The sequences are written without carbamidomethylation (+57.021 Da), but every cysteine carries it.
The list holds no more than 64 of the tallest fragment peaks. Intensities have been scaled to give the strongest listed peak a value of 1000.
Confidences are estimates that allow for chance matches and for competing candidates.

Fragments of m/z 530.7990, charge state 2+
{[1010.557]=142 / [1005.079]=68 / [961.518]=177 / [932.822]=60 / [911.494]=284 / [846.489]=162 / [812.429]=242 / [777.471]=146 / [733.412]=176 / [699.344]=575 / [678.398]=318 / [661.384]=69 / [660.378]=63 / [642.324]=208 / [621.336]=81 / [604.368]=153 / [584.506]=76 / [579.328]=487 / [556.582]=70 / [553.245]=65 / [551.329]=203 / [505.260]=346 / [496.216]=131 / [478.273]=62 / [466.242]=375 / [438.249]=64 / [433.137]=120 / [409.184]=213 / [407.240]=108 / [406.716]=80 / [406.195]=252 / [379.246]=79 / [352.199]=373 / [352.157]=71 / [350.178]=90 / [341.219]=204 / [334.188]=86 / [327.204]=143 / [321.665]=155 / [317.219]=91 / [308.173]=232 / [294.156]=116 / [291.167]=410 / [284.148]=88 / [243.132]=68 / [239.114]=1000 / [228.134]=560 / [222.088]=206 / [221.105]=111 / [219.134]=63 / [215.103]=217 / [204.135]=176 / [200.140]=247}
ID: VDLESK[Lactyl]LGK (confidence 0.40)
Precursor neutral mass: 1059.583 Da
What each peak is: 204.135 [y2] | 215.103 [b2] | 317.219 [y3] | 604.368 [y5] | 733.412 [y6] | 846.489 [y7] | 961.518 [y8]

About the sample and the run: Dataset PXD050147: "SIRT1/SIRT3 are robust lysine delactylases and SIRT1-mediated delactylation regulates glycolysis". Source species: Homo sapiens. Recorded for this sample: strain: HepG2; material: cells; health: hepatoblastoma; genotype: SIRT1 knockout; extract: lysine lactylation peptide enrichment (pan anti-Kla). Protease for the digest: trypsin. Instrument: Q Exactive HF (fragmentation by HCD).